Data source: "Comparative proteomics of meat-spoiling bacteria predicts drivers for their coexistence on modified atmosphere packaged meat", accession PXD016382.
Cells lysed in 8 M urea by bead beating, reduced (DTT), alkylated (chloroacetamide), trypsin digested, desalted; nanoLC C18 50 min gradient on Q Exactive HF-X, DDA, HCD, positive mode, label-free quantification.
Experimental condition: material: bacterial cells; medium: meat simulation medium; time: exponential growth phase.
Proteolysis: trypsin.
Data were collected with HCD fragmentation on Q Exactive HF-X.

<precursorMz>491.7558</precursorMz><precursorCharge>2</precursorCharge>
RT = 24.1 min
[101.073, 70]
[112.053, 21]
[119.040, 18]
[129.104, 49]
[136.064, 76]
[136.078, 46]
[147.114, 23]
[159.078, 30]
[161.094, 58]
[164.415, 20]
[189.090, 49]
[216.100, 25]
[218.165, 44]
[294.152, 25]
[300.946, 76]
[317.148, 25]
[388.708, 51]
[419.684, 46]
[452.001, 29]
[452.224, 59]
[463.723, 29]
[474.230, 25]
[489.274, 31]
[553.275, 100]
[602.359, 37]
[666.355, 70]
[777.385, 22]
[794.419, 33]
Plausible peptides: {"TSQITSAM(+15.99)K": 0.99}
Calculated monoisotopic mass: 981.4801 Da; Mass error: +17.2 ppm; Species: Brochothrix thermosphacta; Neutral mass: 981.497 Da
Peak annotations:
- y1, 147.114
- y2, 294.152
- y4, 452.224
- y5, 553.275
- y6, 666.355
- y7, 794.419
- b2, 189.090
- b3, 317.148
- y1-H2O, 129.104
- y5-CH4SO, 489.274
- y6-CH4SO, 602.359
- y7-NH3, 777.385
- y7-H2O 2+, 388.708
- a2, 161.094
- internal-SA, 159.078
- internal-SQ, 216.100
- imm(Q), 101.073